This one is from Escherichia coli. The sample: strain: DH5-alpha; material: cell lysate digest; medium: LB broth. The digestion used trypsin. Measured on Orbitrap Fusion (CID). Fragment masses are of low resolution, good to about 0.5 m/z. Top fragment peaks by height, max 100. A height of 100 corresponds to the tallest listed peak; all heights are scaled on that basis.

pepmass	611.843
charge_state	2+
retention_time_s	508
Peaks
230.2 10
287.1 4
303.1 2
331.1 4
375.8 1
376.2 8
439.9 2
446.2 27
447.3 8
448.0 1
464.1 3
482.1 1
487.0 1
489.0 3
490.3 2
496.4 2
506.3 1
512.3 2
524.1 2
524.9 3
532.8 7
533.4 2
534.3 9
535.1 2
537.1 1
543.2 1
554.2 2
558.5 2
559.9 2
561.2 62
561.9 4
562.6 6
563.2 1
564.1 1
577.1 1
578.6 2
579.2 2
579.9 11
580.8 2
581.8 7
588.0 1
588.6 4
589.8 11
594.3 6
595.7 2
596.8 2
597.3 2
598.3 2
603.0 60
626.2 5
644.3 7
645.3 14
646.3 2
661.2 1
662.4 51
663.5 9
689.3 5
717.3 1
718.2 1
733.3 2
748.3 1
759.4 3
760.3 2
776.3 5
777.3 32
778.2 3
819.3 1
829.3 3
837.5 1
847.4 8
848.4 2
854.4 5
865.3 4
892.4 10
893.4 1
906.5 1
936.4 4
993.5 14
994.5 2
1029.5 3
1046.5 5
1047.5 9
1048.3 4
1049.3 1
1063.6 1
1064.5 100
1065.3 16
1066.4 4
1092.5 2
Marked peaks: y(1) at 376.2 | y(2) at 447.3 | y(3) at 534.3 | y(4) at 662.4 | y(5) at 777.3 | y(6) at 892.4 | b(1) at 331.1 | b(2) at 446.2 | b(3) at 561.2 | b(4) at 689.3 | b(5) at 776.3 | b(6) at 847.4 | y(4)-H2O at 644.3 | y(4)-NH3 at 645.3 | y(5)-H2O at 759.4 | b(6)-H2O at 829.3 | precursor-H2O++ at 603.0 | y(3) isotope at 535.1 | y(4)-NH3 isotope at 646.3 | y(4) isotope at 663.5 | y(5)-H2O isotope at 760.3 | y(5) isotope at 778.2 | b(6) isotope at 848.4 | y(6) isotope at 893.4
Best hit: [TMT6plex]-TDDQSAK[TMT6plex], 99%
Modified residues: a TMT 6/10/11-plex tag on the N-terminus and a TMT 6/10/11-plex tag on K7
Elemental formula: C45[13C]8H89N11[15N]2O19
Calculated mass: 1221.6607 Da
Intensity explained: 52%
Protein match: Shikimate kinase 1 (aroK, P0A6D9)
Residues: 154-160
Order not shown by the fragments: none